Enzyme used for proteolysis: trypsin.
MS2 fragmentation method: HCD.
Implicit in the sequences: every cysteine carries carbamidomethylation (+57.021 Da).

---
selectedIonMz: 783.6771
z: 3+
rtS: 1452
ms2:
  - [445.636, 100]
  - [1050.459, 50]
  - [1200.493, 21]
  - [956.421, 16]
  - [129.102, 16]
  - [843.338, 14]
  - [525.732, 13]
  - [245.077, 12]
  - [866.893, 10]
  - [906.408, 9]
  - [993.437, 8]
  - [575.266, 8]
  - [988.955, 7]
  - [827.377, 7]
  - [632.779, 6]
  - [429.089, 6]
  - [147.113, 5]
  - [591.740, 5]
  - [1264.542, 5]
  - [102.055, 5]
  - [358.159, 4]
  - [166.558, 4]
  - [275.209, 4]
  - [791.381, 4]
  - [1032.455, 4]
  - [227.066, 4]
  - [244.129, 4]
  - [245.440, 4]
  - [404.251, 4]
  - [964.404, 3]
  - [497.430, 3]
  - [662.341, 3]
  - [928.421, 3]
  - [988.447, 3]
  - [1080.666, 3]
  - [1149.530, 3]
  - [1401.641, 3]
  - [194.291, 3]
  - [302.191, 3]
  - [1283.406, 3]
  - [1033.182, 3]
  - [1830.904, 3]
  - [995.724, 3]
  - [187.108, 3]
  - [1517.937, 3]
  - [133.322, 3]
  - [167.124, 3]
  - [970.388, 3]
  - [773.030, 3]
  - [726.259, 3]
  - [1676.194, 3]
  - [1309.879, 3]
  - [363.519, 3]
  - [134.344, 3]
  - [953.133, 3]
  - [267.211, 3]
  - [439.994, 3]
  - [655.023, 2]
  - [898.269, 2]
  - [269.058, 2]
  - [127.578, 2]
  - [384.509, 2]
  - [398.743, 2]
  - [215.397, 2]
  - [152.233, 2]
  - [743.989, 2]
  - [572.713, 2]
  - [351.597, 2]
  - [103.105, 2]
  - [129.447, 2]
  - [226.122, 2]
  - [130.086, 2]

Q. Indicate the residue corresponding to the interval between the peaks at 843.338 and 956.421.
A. The spacing of 113.083 matches leucine or isoleucine (L/I), whose residue mass is 113.084.

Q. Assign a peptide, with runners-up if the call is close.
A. [Carbamyl]-ESNDKPEIEDVGSDEEEEKK
Match confidence: almost certain

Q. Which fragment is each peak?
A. 1050.459 is y9 | 1200.493 is b10 | 956.421 is b8 | 129.102 is y1-H2O | 843.338 is b7 | 525.732 is y9++ | 245.077 is internal-ED | 866.893 is y15++ | 906.408 is y7 | 993.437 is y8 | 575.266 is y10++ | 988.955 is y17++ 13C | 632.779 is y11++ | 147.113 is y1 | 591.740 is b10-H2O++ | 1264.542 is y11 | 102.055 is immonium E | 358.159 is internal-IED | 275.209 is y2 | 791.381 is y6 | 1032.455 is y9-H2O | 227.066 is internal-ED-H2O | 244.129 is internal-DK | 404.251 is y3 | 662.341 is y5 | 988.447 is y17++ | 1149.530 is y10 | 130.086 is y1-NH3